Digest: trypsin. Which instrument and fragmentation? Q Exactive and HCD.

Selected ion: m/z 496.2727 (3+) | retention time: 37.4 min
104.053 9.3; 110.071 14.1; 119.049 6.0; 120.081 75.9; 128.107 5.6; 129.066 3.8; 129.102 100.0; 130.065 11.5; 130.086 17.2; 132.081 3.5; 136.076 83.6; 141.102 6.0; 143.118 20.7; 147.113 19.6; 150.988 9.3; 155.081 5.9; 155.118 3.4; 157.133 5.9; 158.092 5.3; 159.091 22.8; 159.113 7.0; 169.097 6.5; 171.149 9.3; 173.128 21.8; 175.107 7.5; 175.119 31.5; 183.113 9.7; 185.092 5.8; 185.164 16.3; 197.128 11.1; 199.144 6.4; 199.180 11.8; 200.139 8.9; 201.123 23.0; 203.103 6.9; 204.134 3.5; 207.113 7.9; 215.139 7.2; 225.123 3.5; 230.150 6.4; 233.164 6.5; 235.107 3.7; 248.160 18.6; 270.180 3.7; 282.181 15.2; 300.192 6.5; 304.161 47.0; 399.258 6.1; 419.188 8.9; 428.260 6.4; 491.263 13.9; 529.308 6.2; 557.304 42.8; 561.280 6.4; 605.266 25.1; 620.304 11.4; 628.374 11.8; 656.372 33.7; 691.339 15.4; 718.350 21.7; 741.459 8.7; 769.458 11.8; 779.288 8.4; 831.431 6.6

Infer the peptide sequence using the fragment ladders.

The precursor is at m/z 496.2727, its charge is 3+, and its neutral mass is 1485.796 Da.

The y ions, taken from the C-terminus, build up from water plus a proton (19.018):
y1 175.119: +156.101 = R
y2 304.161: +129.042 = E
y3 419.188: +115.027 = D
y4 605.266: +186.078 = W
y5 718.350: +113.084 = L/I
y6 831.431: +113.081 = L/I
Delta mass, final y ion to intact peptide (MH+): 655.37 = a gap that this step does not resolve

Reading from the N-terminal end, the b series starts at a proton (1.007):
b? 428.260: +427.253 = a gap that this step does not resolve
b? 557.304: +129.044 = E
b? 656.372: +99.068 = V
b? 769.458: +113.086 = L/I

Putting the steps together: <gap 427.253>EVLLWDER. This is not a full sequence. L = Leu or Ile.

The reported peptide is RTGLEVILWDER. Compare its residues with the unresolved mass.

427.253: RTGL, 427.254 by calculation
The peptide's calculated mass is 1485.794 Da.

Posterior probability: 0.99
Assigned peaks: 158.092 is b3++, 159.091 is W immonium, 175.119 is y1, 304.161 is y2, 419.188 is y3, 428.260 is b4, 529.308 is a5, 557.304 is b5, 605.266 is y4, 628.374 is a6, 656.372 is b6, 718.350 is y5, 741.459 is a7, 769.458 is b7, 831.431 is y6